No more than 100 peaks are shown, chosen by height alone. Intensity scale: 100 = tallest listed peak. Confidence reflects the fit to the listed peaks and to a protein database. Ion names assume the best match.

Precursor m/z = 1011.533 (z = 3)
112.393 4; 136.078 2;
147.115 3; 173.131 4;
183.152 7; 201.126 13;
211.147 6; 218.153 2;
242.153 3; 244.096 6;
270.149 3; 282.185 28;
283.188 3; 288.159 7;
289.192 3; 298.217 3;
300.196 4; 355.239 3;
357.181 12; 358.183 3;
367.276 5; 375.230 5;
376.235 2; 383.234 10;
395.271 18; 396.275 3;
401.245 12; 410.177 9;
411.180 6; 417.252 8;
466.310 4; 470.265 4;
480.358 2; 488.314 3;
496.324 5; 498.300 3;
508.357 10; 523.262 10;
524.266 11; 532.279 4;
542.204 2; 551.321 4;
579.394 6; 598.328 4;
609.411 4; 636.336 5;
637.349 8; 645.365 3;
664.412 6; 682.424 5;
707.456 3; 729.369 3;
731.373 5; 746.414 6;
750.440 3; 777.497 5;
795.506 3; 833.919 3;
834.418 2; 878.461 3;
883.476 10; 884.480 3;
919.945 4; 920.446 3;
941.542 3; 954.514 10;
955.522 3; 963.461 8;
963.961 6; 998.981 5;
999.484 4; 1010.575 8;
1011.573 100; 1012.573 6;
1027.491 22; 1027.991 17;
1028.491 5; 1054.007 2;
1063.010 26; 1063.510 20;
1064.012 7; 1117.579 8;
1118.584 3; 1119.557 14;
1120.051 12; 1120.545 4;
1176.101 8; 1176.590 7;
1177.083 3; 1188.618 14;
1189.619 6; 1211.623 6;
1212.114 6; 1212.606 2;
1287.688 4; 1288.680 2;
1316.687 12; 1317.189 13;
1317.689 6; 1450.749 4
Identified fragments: 282.185: b3-18, 1063.010: y21(2+), 1027.491: y20(2+), 1063.510: y21(2+) M+1, 395.271: int(PIAL), 1027.991: y20(2+) M+1, 1188.618: y11, 1119.557: y22(2+), 201.126: b2, 1317.189: y26(2+) M+1, 401.245: b4, 1316.687: y26(2+), 357.181: int(LDQ), 1120.051: y22(2+) M+1, 383.234: b4-18, 508.357: int(PIALI), 954.514: y9, 883.476: y8, 417.252: y4, 1117.579: y10, 1176.101: y23(2+), 963.461: y18(2+), 183.152: int(PI-28), 1064.012: y21(2+) M+2, 288.159: int(SVT), 579.394: int(PIALIA), 664.412: b7-18, 746.414: y7, 963.961: y18(2+) M+1, 1317.689: y26(2+) M+2, 211.147: int(PI), 1189.619: y11 M+1, 1211.623: y24(2+), 244.096: int(DQ), 1028.491: y20(2+) M+2, 998.981: y19(2+), 777.497: b8-18, 682.424: b7, 1287.688: y12, 1120.545: y22(2+) M+2, 999.484: y19(2+) M+1, 1450.749: y13, 300.196: b3, 919.945: y17(2+), 532.279: y5, 173.131: a2, 795.506: b8, 270.149: int(SVT-18), 355.239: int(LIAG), 358.183: int(LDQ) M+1, 920.446: y17(2+) M+1, 242.153: int(IAG), 1118.584: y10 M+1, 645.365: y6, 955.522: y9 M+1, 147.115: y1, 289.192: y3, 298.217: int(IAL), 884.480: y8 M+1, 283.188: b3-18 M+1, 833.919: y15(2+), 396.275: int(PIAL) M+1, 498.300: b5, 1288.680: y12 M+1, 136.078: imm(Y), 834.418: y15(2+) M+1, 1054.007: y21-18(2+), 218.153: y2
Rank 1: ISVTPIALIAGASGDTDYVAYAHTLDQAAK
Estimated confidence: 90%
Mods: none | Formula: C135H214N34O45 | Calculated mass: 3031.5502 Da | Bond coverage: 26 of 29 | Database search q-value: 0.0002 | Organism: Brochothrix thermosphacta | Measured neutral mass: 3031.577 Da | Order not fixed by the main ion series: I1-S2, G14-D15, T16-D17

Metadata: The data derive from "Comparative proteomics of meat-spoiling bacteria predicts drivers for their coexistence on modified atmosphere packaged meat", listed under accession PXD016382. Conditions of this sample: material: bacterial cells; medium: meat simulation medium; time: exponential growth phase. Enzyme used for proteolysis: trypsin. Spectra were recorded on Q Exactive HF-X using HCD fragmentation.